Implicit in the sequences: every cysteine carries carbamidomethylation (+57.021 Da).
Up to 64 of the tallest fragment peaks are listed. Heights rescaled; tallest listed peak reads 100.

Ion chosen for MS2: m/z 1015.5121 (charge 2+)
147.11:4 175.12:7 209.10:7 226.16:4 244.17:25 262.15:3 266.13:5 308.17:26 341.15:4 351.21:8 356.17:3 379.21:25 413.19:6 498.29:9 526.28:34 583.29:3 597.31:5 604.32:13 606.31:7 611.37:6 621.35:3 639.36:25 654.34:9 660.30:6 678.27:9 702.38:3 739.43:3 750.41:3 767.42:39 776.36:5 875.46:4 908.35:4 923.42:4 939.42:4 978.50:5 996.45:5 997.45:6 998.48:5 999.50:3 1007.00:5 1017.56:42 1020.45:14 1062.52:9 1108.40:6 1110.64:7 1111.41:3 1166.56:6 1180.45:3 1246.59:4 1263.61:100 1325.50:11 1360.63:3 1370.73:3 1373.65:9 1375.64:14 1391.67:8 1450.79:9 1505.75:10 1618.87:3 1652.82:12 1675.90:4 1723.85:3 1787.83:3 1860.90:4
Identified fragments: y(1) = 147.11, y(2) = 244.17, y(5) = 604.32, y(7) = 776.36, y(8) = 939.42, y(9) = 996.45, y(11) = 1166.56, y(12) = 1263.61, y(13) = 1391.67, b(3) = 308.17, b(4) = 379.21, b(5) = 526.28, b(6) = 639.36, b(7) = 767.42, y(2)-H2O = 226.16, y(12)-NH3 = 1246.59, y(13)-H2O = 1373.65, b(6)-H2O = 621.35, b(10)-NH3 = 1017.56, a(4) = 351.21, a(5) = 498.29, a(6) = 611.37, a(7) = 739.43, parent-NH3++ = 1007.00, HA internal = 209.10, GHA internal = 266.13, HAF internal = 356.17, GHAF internal = 413.19, y(9) isotope = 997.45
Proposed peptide: IGHAFLQPGLGYGDSCLPK - near certain
Explained intensity: 68%; Bond coverage: 12 of 18; Measured neutral mass: 2029.010 Da; Residues the ladder does not order: I1-H3, G9-L10, G13-D14, S15-L17

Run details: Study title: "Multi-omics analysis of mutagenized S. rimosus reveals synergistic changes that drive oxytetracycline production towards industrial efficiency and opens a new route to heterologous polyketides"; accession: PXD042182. Source organism: Streptomyces rimosus subsp. rimosus. Experimental condition: material: cells. The proteins were cleaved with trypsin. Instrument | Q Exactive HF. Fragment peaks have been charge-reduced to 1+ wherever their charge could be determined.